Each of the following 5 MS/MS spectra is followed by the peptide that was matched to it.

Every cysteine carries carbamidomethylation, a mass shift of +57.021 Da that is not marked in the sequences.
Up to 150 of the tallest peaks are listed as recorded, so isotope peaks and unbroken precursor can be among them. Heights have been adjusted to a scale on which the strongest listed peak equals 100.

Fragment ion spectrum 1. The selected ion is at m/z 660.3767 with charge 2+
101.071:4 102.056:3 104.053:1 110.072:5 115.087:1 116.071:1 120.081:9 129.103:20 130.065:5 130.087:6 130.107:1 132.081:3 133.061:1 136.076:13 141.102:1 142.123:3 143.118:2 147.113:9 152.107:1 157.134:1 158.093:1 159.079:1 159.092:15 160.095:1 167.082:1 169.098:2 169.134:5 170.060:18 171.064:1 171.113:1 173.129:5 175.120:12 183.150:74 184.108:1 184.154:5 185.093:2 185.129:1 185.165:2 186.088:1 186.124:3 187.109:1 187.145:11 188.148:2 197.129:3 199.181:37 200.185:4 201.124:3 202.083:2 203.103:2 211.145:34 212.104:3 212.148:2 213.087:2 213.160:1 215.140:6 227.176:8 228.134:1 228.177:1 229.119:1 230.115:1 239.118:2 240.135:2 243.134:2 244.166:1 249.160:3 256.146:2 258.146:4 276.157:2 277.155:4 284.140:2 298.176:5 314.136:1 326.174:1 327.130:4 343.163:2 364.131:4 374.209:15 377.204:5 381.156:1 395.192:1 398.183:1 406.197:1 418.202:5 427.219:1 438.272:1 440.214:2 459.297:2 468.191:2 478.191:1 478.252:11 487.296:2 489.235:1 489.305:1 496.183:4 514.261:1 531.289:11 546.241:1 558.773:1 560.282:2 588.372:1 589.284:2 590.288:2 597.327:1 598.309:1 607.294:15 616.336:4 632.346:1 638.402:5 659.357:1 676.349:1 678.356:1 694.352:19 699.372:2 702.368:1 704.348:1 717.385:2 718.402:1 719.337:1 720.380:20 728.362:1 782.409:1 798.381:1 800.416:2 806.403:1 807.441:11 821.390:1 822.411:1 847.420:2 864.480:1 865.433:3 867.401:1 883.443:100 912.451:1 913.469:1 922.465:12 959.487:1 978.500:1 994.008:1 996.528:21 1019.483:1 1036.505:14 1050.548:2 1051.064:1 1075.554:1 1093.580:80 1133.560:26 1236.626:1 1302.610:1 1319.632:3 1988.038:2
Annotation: 147.113 (y1); 276.157 (y2); 377.204 (y3); 478.252 (y4); 607.294 (y5); 720.380 (y6); 883.443 (y7); 996.528 (y8); 1093.580 (y9); 227.176 (b2); 129.103 (y1-H2O); 130.087 (y1-NH3); 258.146 (y2-H2O); 589.284 (y5-H2O); 702.368 (y6-H2O); 865.433 (y7-H2O); 199.181 (a2); 183.150 (internal-LP-CO); 185.093 (internal-TT-H2O); 203.103 (internal-TT); 211.145 (internal-LP); 215.140 (internal-LE-CO); 243.134 (internal-LE); 249.160 (internal-IY-CO); 277.155 (internal-IY); 374.209 (internal-PIY); 406.197 (internal-YLE); 487.296 (internal-LPIY); 616.336 (internal-PIYLE); 717.385 (internal-PIYLET); 102.056 (Imm-E); 136.076 (Imm-Y); 130.107 (y1-H2O 13C); 184.154 (internal-LP-CO 13C); 200.185 (a2 13C); 212.148 (internal-LP 13C); 228.177 (b2 13C)
Interpretation: LLPIYLETTEK
Match probability: 99%
Modified residues: none
Elemental formula: C62H102N12O19
Matched intensity: 62%
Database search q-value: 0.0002

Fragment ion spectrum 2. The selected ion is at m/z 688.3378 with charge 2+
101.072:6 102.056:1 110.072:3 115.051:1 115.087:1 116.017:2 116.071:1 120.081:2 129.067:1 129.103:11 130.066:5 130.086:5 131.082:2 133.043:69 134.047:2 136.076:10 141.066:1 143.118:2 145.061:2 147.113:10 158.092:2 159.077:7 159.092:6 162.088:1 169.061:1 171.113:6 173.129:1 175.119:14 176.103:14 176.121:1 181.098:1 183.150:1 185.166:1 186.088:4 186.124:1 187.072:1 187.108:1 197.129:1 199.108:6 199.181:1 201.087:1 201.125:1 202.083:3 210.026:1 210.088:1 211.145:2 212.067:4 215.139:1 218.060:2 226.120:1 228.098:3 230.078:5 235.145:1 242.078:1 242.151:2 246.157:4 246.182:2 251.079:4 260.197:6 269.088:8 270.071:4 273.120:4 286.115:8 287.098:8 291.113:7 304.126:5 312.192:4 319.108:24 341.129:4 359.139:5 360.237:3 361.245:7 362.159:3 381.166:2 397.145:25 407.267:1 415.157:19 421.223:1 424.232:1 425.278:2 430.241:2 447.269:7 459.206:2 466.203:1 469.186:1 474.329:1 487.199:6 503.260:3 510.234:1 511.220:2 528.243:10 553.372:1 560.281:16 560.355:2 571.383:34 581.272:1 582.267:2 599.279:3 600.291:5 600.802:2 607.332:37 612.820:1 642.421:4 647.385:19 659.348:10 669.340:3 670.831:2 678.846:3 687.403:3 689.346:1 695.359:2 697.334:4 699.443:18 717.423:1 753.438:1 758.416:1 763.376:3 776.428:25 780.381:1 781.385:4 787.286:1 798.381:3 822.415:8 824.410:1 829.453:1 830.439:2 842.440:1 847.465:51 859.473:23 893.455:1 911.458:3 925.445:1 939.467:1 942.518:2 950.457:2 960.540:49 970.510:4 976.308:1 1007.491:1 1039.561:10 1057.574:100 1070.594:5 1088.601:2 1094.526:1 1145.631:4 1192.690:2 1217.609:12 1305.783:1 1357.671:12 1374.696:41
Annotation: 147.113 (y1); 260.197 (y2); 361.245 (y3); 474.329 (y4); 571.383 (y5); 642.421 (y6); 699.443 (y7); 859.473 (y8); 430.241 (y8^2); 1057.574 (y10); 1217.609 (y11); 159.077 (b2); 319.108 (b3); 129.103 (y1-H2O); 130.086 (y1-NH3); 553.372 (y5-H2O); 842.440 (y8-NH3); 942.518 (y9-H2O); 1039.561 (y10-H2O); 141.066 (b2-H2O); 787.286 (b8-H2O); 131.082 (a2); 291.113 (a3); 226.120 (internal-GAP); 312.192 (internal-PLT); 341.129 (internal-CPT-H2O); 359.139 (internal-CPT); 425.278 (internal-PLTL); 487.199 (internal-PTCGA); 133.043 (Imm-C(cam)); 134.047 (Imm-C(cam) 13C)
Interpretation: TGCPTCGAPLTLK
Match probability: 99%
Modified residues: only the fixed ones
Elemental formula: C57H98N16O19S2
Matched intensity: 39%
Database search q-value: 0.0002

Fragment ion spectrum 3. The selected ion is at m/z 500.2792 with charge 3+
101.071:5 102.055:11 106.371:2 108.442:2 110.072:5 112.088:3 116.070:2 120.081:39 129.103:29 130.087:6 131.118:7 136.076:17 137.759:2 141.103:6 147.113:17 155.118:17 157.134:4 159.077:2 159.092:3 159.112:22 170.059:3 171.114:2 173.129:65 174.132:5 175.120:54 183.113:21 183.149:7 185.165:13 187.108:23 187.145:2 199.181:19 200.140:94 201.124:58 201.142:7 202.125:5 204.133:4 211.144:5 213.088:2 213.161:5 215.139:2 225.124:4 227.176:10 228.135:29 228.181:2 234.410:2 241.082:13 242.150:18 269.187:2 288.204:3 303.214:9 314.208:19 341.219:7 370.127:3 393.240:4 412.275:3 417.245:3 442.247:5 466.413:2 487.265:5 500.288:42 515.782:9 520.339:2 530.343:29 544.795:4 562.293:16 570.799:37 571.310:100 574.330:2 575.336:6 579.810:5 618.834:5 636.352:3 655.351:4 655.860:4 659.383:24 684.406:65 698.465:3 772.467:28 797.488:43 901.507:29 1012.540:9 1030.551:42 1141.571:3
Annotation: 175.120 (y1); 303.214 (y2); 530.343 (y4); 659.383 (y5); 772.467 (y6); 901.507 (y7); 1030.551 (y8); 515.782 (y8^2); 579.810 (y9^2); 636.352 (y10^2); 228.135 (b2); 341.219 (b3); 442.247 (y7-H2O^2); 1012.540 (y8-H2O); 1141.571 (y9-NH3); 570.799 (y9-H2O^2); 200.140 (a2); 101.071 (Imm-Q); 102.055 (Imm-E); 112.088 (Imm-R-NH3); 201.142 (a2 13C)
Interpretation: NLLQEELENIKR
Match probability: 99%
Modified residues: none
Elemental formula: C64H111N19O22
Matched intensity: 35%
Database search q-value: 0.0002

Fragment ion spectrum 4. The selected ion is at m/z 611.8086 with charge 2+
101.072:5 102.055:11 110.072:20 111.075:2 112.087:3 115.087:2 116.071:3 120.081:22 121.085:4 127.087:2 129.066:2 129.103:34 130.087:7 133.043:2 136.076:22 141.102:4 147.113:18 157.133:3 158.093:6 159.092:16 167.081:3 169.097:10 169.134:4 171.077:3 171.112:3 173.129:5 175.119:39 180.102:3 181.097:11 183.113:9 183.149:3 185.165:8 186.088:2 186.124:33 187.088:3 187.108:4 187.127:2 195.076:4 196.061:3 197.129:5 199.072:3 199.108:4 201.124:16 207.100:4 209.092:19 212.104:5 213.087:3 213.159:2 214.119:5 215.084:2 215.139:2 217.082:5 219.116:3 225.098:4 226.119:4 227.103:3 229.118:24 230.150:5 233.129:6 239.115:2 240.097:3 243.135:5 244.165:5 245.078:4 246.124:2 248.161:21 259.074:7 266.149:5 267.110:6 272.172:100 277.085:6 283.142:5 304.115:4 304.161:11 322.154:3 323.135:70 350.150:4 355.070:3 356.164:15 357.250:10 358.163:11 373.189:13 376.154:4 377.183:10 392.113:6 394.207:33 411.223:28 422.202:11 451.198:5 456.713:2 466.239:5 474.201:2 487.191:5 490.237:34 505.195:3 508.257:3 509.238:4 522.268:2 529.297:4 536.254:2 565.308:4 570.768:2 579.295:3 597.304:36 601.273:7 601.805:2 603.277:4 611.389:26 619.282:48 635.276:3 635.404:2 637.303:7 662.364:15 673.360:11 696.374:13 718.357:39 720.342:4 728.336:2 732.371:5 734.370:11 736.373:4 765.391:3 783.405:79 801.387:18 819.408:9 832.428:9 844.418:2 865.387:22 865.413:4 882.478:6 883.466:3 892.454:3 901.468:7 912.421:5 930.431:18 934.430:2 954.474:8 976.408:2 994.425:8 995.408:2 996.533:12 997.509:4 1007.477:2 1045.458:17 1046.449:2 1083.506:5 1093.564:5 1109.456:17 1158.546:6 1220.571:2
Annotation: 147.113 (y1); 248.161 (y2); 411.223 (y3); 597.304 (y4); 696.374 (y5); 783.405 (y6); 882.478 (y7); 1093.564 (y9); 227.103 (b2); 129.103 (y1-H2O); 130.087 (y1-NH3); 230.150 (y2-H2O); 579.295 (y4-H2O); 765.391 (y6-H2O); 209.092 (b2-H2O); 323.135 (b3-H2O); 422.202 (b4-H2O); 509.238 (b5-H2O); 102.055 (a1); 199.108 (a2); 373.189 (internal-SVW); 451.198 (internal-WYT); 536.254 (internal-SVWY); 136.076 (Imm-Y); 159.092 (Imm-W)
Interpretation: EPNVSVWYTK
Match probability: 99%
Modified residues: none
Elemental formula: C57H83N13O17
Matched intensity: 30%
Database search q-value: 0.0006

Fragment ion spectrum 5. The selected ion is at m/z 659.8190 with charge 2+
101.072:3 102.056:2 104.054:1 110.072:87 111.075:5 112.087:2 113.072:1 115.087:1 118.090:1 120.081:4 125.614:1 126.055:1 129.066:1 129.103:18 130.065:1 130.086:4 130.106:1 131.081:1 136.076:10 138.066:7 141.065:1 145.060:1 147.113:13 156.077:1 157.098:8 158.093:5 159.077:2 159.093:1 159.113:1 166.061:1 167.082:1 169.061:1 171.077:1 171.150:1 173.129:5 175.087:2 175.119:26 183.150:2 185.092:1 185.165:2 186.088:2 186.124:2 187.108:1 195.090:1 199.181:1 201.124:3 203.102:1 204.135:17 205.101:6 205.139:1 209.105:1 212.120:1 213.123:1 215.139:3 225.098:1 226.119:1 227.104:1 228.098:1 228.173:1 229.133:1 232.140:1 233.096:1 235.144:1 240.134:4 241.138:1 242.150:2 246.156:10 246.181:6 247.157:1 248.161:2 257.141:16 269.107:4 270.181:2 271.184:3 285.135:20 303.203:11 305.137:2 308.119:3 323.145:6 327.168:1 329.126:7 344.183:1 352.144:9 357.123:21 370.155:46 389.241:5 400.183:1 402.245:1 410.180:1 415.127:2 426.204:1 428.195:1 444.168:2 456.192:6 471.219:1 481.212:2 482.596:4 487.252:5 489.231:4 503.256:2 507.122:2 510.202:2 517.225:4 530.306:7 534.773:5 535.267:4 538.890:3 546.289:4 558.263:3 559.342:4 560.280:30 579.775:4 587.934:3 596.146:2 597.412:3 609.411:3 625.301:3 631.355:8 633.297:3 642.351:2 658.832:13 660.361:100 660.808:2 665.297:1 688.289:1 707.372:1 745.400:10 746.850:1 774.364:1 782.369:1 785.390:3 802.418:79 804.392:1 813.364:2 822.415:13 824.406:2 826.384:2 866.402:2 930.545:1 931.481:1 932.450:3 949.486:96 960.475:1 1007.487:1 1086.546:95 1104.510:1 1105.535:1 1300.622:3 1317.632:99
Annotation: 175.119 (y1); 402.245 (y4); 530.306 (y6); 631.355 (y7); 745.400 (y8); 802.418 (y9); 949.486 (y10); 1086.546 (y11); 233.096 (b2); 370.155 (b3); 517.225 (b4); 688.289 (b6); 158.093 (y1-NH3); 257.141 (y6-NH3^2); 785.390 (y9-NH3); 931.481 (y10-H2O); 534.773 (y11-H2O^2); 535.267 (y11-NH3^2); 352.144 (b3-H2O); 205.101 (a2); 489.231 (a4); 101.072 (internal-GA-CO); 129.066 (internal-GA); 131.081 (internal-TG-CO); 141.065 (internal-TG-H2O); 159.077 (internal-TG); 186.088 (internal-GAG); 269.107 (internal-MH); 285.135 (internal-HF); 104.054 (Imm-M); 110.072 (Imm-H); 112.087 (Imm-R-NH3); 120.081 (Imm-F); 111.075 (Imm-H 13C)
Interpretation: TMHFGNTGAGAVR
Match probability: 99%
Modified residues: none
Elemental formula: C55H87N19O17S
Matched intensity: 50%
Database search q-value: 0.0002

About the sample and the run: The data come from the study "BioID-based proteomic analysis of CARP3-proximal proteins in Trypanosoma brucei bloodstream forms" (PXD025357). The biological material was derived from Trypanosoma brucei. Proteolysis was carried out with trypsin. Instrument = Q Exactive. Processing: isotope clusters collapsed and converted to charge 1; other peaks left as measured.